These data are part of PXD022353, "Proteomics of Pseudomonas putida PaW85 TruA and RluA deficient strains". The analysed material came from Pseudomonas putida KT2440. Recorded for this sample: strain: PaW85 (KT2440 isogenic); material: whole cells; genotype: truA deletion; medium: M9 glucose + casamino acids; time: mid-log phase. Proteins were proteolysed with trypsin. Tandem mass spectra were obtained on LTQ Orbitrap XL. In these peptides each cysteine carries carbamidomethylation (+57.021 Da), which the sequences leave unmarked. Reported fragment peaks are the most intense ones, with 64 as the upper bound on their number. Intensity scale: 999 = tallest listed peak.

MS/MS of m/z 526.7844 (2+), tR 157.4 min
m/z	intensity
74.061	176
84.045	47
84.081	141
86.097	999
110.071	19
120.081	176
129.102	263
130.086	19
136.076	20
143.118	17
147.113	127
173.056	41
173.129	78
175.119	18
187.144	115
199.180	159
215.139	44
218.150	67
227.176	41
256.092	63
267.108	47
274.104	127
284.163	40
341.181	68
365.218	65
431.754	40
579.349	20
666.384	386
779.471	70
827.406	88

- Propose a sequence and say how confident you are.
  #1 GDTLSTLFAK [0.99]

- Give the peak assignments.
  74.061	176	imm(T)
84.045	47	?
84.081	141	imm(K-NH3)
86.097	999	imm(L/I)
110.071	19	?
120.081	176	imm(F)
129.102	263	y1-H2O
130.086	19	y1-NH3
136.076	20	?
143.118	17	?
147.113	127	y1
173.056	41	b2
173.129	78	?
175.119	18	?
187.144	115	internal TL-CO
199.180	159	?
215.139	44	internal TL
218.150	67	y2
227.176	41	?
256.092	63	b3-H2O
267.108	47	?
274.104	127	b3
284.163	40	?
341.181	68	?
365.218	65	y3
431.754	40	y8-H2O(2+)
579.349	20	y5
666.384	386	y6
779.471	70	y7
827.406	88	?

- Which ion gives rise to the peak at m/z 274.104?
  At m/z 274.104: b3, corresponding to the first 3 residues (GDT), charge 1+.

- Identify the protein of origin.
  Peptidase, M23/M37 family (PP_0435, Q88QQ3), residues 119 to 128.

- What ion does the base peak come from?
  m/z 86.097 corresponds to imm(L/I), i.e. the immonium ion of leucine or isoleucine.